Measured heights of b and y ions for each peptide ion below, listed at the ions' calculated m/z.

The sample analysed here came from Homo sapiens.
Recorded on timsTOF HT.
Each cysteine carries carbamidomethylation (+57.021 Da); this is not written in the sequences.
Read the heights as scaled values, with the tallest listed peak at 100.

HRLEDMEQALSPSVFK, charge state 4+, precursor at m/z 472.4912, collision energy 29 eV
    326.164;100 b5^2+
    391.684;80 b6^2+
    456.206;88 b7^2+
    480.282;44 y4
    520.235;48 b8^2+
    536.294;62 b4
    577.334;72 y5
    651.321;75 b5
    664.366;56 y6
    777.451;39 y7
    782.361;44 b6
    911.404;35 b7

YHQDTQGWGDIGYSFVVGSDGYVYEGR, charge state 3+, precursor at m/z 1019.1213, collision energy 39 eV
    232.140;28 y2
    301.130;44 b2
    361.183;34 y3
    508.715;28 b8^2+
    524.246;100 y4
    551.744;30 y10^2+
    594.739;35 b10^2+
    601.278;43 y11^2+
    623.315;70 y5
    650.812;50 y12^2+
    651.281;33 b11^2+
    679.792;27 b12^2+
    724.346;36 y13^2+
    767.862;40 y14^2+
    773.321;44 b6
    786.378;18 y6
    804.839;38 b14^2+
    843.400;49 y7
    849.394;50 y15^2+
    878.374;73 b15^2+
    927.908;39 b16^2+
    934.447;37 y17^2+
    958.427;44 y8
    977.442;35 b17^2+
    1005.953;30 b18^2+
    1016.422;13 b8
    1020.471;61 y19^2+
    1045.458;16 y9
    1049.469;52 b19^2+
    1073.443;20 b9
    1102.480;47 y10
    1106.982;30 b20^2+
    1142.021;17 y21^2+
    1188.470;21 b10
    1201.548;27 y11
    1206.051;21 y22^2+
    1217.025;39 b22^2+
    1256.574;62 y23^2+
    1266.559;39 b23^2+
    1300.617;23 y12
    1301.555;21 b11
    1348.090;32 b24^2+
    1358.576;28 b12
    1534.717;16 y14

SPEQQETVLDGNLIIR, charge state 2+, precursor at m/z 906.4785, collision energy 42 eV
    288.203;56 y2
    314.135;16 b3
    401.287;28 y3
    442.193;58 b4
    514.371;53 y4
    570.252;100 b5
    628.414;16 y5
    685.436;80 y6
    699.294;69 b6
    800.342;56 b7
    800.462;34 y7
    899.411;37 b8
    913.547;41 y8
    1012.495;40 b9
    1012.615;30 y9
    1113.663;52 y10
    1127.521;13 b10
    1242.705;15 y11
    1298.586;17 b12
    1370.764;10 y12
    1498.822;18 y13
    1524.754;16 b14
    1637.838;18 b15

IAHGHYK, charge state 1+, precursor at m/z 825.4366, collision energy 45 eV
    310.176;97 y2
    322.187;61 b3
    379.209;71 b4
    447.235;56 y3
    504.257;98 y4
    516.268;100 b5
    641.315;71 y5
    679.331;77 b6
    712.353;47 y6

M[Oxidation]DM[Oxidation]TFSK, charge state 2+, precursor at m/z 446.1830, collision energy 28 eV
    234.145;51 y2
    263.070;58 b2
    381.213;94 y3
    410.105;94 b3
    482.261;100 y4
    629.296;86 y5
    744.323;64 y6

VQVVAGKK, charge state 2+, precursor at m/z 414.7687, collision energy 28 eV
    228.134;7 b2
    275.208;9 y2
    327.203;10 b3
    332.229;20 y3
    403.266;47 y4
    426.271;2 b4
    497.308;2 b5
    502.335;54 y5
    554.330;3 b6
    601.403;100 y6
    682.425;2 b7
    729.462;31 y7